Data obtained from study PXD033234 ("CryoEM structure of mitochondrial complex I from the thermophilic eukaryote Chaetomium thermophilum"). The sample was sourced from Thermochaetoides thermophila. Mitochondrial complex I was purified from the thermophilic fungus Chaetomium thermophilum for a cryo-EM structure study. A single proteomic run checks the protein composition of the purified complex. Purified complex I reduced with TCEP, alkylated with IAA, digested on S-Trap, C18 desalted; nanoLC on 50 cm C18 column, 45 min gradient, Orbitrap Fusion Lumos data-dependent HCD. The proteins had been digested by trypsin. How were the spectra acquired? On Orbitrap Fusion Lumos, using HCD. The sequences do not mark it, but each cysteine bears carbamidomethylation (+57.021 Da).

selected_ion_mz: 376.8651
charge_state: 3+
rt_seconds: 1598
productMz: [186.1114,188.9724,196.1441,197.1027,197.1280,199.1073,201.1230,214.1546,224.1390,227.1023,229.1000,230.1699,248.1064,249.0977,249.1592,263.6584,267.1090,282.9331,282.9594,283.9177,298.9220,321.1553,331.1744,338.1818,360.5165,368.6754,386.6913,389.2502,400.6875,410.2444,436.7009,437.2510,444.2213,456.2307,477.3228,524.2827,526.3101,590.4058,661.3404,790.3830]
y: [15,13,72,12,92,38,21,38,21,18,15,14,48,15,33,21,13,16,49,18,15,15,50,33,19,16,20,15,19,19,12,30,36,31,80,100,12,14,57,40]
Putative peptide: QIPEHSVYR [confident]
Mods: none; Elemental formula: C50H77N15O15; Theoretical neutral mass: 1127.5724 Da; Precursor error: +1.0 ppm; Share of listed intensity explained: 36%; Cleavages seen: 6 of 8; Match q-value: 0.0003; From protein: NADH-ubiquinone oxidoreductase-like protein (CTHT_0029890, G0S8H4); Residues the ladder does not order: Q1-I2, Y8-R9
Marked peaks:
214.1546  a2
224.1390  b2-H2O
321.1553  y2-NH3
331.1744  y5 2+
338.1818  y2
386.6913  y6-H2O 2+
437.2510  y3
444.2213  y7 2+
524.2827  y4
661.3404  y5
790.3830  y6